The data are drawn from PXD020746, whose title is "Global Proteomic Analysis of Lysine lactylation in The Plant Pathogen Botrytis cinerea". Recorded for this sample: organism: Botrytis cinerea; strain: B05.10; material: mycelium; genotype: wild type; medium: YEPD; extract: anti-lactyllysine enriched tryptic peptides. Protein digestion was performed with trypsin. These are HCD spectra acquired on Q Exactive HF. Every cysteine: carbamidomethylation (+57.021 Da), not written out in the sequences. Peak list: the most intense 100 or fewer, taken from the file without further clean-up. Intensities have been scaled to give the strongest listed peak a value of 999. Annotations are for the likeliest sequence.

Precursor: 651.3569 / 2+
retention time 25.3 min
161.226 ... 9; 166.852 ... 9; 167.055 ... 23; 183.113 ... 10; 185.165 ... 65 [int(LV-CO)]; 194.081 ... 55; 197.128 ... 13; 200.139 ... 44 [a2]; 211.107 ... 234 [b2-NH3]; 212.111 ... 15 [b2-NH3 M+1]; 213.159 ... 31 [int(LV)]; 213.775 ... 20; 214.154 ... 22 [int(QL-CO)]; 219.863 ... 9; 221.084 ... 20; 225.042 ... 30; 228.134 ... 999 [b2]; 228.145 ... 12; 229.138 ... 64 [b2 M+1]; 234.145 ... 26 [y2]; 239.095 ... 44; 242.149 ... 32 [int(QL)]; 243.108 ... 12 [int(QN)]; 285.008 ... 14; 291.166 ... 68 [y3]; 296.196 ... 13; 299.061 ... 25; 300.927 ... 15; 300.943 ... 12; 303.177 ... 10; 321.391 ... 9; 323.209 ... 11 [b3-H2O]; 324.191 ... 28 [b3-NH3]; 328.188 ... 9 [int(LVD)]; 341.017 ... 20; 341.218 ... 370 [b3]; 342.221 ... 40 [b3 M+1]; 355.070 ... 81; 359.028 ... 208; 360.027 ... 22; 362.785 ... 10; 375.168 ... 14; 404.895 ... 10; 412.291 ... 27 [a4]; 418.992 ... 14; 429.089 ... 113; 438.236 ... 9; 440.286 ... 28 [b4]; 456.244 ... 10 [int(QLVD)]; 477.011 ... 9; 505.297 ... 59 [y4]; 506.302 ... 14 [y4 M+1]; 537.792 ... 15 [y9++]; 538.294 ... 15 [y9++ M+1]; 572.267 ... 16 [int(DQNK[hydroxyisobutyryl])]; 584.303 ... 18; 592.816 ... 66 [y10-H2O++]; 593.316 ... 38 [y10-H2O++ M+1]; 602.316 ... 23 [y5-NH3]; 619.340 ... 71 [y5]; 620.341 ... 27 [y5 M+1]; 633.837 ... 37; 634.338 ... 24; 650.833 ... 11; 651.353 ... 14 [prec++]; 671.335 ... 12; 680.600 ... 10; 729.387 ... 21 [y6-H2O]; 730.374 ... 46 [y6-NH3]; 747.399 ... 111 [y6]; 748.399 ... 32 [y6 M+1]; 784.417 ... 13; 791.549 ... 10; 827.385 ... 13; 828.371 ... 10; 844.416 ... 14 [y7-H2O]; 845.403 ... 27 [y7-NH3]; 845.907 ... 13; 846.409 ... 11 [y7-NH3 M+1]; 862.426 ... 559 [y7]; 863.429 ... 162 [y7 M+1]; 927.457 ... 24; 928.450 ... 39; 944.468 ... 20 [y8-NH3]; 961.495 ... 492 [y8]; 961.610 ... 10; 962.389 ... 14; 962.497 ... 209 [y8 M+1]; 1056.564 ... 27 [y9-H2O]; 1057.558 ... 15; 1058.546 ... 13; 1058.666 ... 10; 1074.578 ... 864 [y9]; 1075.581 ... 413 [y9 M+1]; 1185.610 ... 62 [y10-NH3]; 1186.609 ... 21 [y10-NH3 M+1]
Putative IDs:
1. VQLVDQNK[hydroxyisobutyryl]GSK | 90%
Formula: C55H96N16O20; Mass error: +0.4 ppm; Cleavages seen: 8 of 10; Stretches of unproven order: V1-Q2, S10-K11